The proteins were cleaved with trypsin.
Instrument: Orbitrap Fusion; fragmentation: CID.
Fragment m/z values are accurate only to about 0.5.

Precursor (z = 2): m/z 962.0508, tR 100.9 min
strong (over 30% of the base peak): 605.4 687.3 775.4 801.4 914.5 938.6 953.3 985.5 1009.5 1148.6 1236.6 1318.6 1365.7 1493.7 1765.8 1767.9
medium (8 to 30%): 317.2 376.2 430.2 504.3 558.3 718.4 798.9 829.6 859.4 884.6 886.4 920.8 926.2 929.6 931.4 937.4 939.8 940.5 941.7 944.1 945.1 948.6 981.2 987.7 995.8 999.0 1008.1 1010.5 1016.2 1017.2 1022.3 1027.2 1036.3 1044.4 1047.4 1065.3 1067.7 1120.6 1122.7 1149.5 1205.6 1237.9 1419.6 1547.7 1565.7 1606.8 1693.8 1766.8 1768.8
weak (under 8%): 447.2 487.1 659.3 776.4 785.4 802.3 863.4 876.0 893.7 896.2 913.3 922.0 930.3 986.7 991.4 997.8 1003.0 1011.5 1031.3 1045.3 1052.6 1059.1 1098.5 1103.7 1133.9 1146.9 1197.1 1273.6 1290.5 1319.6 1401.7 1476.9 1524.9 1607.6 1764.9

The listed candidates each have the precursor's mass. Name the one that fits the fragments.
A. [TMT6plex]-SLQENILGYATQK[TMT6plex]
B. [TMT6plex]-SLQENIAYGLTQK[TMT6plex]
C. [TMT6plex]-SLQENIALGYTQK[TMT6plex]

Selected: B, [TMT6plex]-SLQENIAYGLTQK[TMT6plex]. Totals of matched b and y ions: 20 for A, 24 for B and 21 for C.

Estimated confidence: very strong
Interpreted peaks:
ion	m/z
b1	317.2
y1	376.2
b2	430.2
y2	504.3
b3	558.3
y3	605.4
a4	659.3
b4	687.3
y4	718.4
y5	775.4
y5 isotope	776.4
b5	801.4
b5 isotope	802.3
b6	914.5
y6	938.6
precursor-H2O++	953.3
b7	985.5
y7	1009.5
y7 isotope	1010.5
a8	1120.6
y8	1122.7
b8	1148.6
b8 isotope	1149.5
b9	1205.6
y9	1236.6
b10	1318.6
b10 isotope	1319.6
y10	1365.7
b11-H2O	1401.7
b11	1419.6
y11	1493.7
b12	1547.7
y12	1606.8